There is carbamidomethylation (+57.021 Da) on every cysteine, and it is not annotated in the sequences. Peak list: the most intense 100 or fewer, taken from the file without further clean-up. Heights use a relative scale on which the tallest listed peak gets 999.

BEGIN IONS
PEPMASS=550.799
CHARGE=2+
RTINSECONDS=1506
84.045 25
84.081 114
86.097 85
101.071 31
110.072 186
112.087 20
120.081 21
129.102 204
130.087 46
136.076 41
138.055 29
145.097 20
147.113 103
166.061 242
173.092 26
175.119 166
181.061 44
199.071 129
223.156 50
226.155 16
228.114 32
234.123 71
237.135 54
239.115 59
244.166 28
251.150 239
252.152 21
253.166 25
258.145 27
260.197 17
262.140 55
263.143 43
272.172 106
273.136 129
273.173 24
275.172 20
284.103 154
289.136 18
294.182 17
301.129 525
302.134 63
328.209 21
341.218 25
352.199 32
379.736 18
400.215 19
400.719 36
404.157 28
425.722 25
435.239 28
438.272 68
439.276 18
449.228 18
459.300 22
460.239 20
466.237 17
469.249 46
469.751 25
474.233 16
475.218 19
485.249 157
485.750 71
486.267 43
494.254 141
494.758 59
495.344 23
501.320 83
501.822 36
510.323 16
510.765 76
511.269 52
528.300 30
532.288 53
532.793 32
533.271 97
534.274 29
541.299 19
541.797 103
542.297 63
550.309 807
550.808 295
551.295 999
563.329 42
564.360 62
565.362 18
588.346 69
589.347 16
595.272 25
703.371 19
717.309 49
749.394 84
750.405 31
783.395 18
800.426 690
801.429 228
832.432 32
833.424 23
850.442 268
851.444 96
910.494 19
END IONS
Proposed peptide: IHTGERPYK (prob. 0.55) or IHTGEKPYR (prob. 0.10) or LHTGEKPYR (prob. 0.10)
Measured neutral mass: 1099.583 Da
What each peak is (top candidate):
y7 850.44
b2 251.15
y1-H2O 129.10
Imm-H 110.07
y8-H2O++ 485.25
y8++ 494.25
Imm-K-NH3 84.08
y1 147.11
y7 isotope 851.44
Imm-L/I 86.10
y6 749.39
y8-H2O++ isotope 485.75
y8++ isotope 494.76
a2 223.16
y1-NH3 130.09
y4 563.33
Imm-Y 136.08
b3 352.20
y7-H2O 832.43
y7++ 425.72
Imm-E-H2O 84.05
y7-NH3 833.42
b2 isotope 252.15
Imm-R-NH3 112.09

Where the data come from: The sample comes from Homo sapiens. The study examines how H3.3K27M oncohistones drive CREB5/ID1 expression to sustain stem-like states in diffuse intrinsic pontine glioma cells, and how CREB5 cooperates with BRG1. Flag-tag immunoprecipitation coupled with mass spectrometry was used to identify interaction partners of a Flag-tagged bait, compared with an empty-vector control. Sample details: material: anti-Flag immunoprecipitate from whole-cell lysate; extract: Flag affinity pull-down, SDS-PAGE gel bands. Proteolysis: trypsin. Peptides were fragmented with HCD and the spectra were recorded on Q Exactive HF.